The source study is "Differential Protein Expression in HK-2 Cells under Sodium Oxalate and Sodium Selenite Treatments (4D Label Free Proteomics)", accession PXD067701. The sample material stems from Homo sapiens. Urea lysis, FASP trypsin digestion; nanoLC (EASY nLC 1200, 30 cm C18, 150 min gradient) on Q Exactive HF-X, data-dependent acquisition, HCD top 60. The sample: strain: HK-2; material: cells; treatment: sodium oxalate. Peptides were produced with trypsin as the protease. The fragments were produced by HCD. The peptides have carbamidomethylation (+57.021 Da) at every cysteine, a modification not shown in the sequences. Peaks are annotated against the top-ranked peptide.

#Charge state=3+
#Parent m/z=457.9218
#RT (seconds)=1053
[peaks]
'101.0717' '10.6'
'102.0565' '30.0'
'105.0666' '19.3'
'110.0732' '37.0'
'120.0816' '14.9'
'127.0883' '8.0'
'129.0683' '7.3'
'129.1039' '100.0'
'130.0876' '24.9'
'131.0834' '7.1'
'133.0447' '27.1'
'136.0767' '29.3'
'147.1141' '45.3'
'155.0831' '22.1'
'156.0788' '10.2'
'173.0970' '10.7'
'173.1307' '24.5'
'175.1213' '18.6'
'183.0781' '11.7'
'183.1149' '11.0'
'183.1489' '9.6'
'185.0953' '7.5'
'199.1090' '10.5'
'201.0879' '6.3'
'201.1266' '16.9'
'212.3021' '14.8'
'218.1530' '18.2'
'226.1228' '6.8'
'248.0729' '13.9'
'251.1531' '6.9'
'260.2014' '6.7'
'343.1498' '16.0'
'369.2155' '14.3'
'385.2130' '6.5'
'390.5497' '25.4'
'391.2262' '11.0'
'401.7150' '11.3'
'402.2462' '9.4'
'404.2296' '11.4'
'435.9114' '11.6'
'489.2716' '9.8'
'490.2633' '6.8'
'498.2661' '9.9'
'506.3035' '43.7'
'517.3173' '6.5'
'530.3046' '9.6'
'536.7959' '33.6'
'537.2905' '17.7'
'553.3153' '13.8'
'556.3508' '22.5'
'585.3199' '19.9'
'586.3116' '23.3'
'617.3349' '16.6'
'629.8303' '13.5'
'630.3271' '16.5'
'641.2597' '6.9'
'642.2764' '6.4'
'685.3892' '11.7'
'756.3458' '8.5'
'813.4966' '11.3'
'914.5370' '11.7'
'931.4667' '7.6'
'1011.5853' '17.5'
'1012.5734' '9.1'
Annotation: 147.1141 = y1 +K, 218.1530 = y2 +A, 556.3508 = y5 +PQI, 685.3892 = y6 +E, 813.4966 = y7 +K, 914.5370 = y8 +T, 1011.5853 = y9 +P, 506.3035 = y9++, 586.3116 = y10++ +C, 629.8303 = y11++ +S, 201.1266 = b2 +LS, 129.1039 = y1-H2O, 130.0876 = y1-NH3, 183.1149 = b2-H2O, 343.1498 = b3-H2O, 173.1307 = a2, 101.0717 = Q immonium, 102.0565 = E immonium, 133.0447 = C(cam) immonium, 630.3271 = y11++ isotope
Sequence: LSCPTKEPQIAK
Confidence: secure, 99%
Modified residues: only the fixed ones
Theoretical neutral mass: 1370.7228 Da
Precursor mass error: +15.1 ppm
Cleavages seen: 9 of 11
Cleavage: one end was not made by the enzyme
Stretches of unproven order: P8-I10